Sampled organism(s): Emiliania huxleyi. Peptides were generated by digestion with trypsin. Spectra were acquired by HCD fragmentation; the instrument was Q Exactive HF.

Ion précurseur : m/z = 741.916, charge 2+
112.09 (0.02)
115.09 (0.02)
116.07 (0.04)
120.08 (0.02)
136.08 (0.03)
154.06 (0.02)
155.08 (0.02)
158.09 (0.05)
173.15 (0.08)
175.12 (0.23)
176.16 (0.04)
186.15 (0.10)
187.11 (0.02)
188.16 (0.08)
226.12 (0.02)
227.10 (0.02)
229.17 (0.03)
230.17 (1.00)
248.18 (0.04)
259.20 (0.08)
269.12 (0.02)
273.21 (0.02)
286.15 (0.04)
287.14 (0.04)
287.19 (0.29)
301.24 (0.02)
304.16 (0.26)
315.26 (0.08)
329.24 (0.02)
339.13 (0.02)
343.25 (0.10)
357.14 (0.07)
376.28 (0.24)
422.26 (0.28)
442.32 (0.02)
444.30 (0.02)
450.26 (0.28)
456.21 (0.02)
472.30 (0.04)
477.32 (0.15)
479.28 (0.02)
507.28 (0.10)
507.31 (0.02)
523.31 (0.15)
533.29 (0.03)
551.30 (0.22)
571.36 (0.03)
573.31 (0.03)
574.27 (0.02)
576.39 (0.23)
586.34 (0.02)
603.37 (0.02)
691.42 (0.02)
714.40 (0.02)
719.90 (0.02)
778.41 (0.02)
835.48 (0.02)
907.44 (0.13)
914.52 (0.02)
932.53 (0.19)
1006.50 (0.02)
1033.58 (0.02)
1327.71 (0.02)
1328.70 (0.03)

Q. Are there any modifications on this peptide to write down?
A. Yes. To be listed: a TMT 6/10/11-plex tag on the N-terminus and a TMT 6/10/11-plex tag on K10.

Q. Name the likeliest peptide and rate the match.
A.
  (tmt)-GYTPGSDVTK(tmt): 0.99

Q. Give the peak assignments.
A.
- imm. Y, 136.08
- int(PG), 155.08
- whole tag, 230.17
- a1, 259.20
- b1, 287.19
- int(PGSD), 357.14
- y1, 376.28
- a2, 422.26
- b2, 450.26
- int(PGSDV), 456.21
- y2, 477.32
- a3, 523.31
- b3-H2O, 533.29
- b3, 551.30
- y3, 576.39
- y4, 691.42
- y6, 835.48
- b7, 907.44
- y7-H2O, 914.52
- y7, 932.53
- b8, 1006.50
- y8, 1033.58

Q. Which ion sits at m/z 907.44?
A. The peak at m/z 907.44 is b7: the first 7 residues (GYTPGSD), charge 1+.